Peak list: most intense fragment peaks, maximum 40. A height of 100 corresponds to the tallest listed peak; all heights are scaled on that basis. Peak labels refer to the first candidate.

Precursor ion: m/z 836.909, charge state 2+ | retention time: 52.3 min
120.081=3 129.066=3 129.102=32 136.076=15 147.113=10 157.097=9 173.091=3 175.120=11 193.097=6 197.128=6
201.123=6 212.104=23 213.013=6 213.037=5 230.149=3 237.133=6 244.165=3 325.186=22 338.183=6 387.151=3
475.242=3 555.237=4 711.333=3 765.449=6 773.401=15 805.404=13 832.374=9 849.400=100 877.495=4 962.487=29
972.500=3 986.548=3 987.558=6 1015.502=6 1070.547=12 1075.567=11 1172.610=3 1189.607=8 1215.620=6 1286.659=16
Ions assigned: 129.102 -> a2, 136.076 -> immonium Y, 157.097 -> b2, 175.120 -> y1, 212.104 -> internal-PN, 325.186 -> internal-PNL, 338.183 -> y2, 387.151 -> b4, 475.242 -> y3, 711.333 -> b7, 832.374 -> y6-NH3, 849.400 -> y6, 962.487 -> y7, 1075.567 -> y8, 1189.607 -> y9, 1286.659 -> y10
Putative peptide: GVDDPNLLPNYHYR, probability 99%
PTMs: none | Elemental formula: C75H109N21O23 | Theoretical neutral mass: 1671.8005 Da | Share of listed intensity explained: 68% | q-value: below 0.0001 | Protein match: Uncharacterized protein (DPMN_109177, A0A9D4QLQ9) | Protein positions: 815-828 | Organism: Dreissena polymorpha | Measured neutral mass: 1671.803 Da | Order not shown by the fragments: G1-V2, P9-Y11

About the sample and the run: Sample source (organism): Dreissena polymorpha. Protease: trypsin. Which instrument? Q Exactive.